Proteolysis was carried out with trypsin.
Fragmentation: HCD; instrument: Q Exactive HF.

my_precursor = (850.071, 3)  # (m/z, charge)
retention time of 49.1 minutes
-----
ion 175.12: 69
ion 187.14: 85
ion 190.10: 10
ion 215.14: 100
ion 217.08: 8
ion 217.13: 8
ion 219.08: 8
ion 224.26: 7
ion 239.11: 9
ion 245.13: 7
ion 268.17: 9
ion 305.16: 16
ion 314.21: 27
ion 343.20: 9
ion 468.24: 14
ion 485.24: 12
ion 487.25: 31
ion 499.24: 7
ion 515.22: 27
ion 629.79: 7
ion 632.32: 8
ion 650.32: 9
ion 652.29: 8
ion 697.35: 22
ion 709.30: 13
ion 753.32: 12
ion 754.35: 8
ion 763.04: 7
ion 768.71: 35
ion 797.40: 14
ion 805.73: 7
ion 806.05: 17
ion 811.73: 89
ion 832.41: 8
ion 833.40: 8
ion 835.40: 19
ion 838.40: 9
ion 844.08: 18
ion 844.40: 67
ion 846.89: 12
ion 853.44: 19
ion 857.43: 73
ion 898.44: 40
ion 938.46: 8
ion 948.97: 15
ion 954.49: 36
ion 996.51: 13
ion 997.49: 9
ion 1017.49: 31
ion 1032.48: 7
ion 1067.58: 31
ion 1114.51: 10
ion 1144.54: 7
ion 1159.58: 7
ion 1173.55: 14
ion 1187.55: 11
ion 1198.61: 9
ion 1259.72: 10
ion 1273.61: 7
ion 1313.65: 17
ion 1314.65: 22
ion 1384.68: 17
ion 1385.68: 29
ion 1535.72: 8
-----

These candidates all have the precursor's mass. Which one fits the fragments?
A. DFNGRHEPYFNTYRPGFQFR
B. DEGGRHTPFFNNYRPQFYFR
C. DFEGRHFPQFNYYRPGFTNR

B, namely DEGGRHTPFFNNYRPQFYFR. A count of matched b and y ions gives 2 for A, 15 for B and 3 for C.

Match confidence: 99%
Peak identities:
y1: 175.12
a2: 217.08
y2-NH3: 305.16
y3: 485.24
b9 2+: 499.24
b5: 515.22
b11 2+: 629.79
y4: 632.32
b6: 652.29
b7: 753.32
y18 3+: 768.71
y19 3+: 811.73
precursor-H2O 3+: 844.08
precursor-NH3 3+: 844.40
y6: 857.43
y13 2+: 898.44
y14 2+: 948.97
y7-NH3: 996.51
y15 2+: 1017.49
b17 2+: 1032.48
b10: 1144.54
y8-NH3: 1159.58
b19 2+: 1187.55
y9-NH3: 1273.61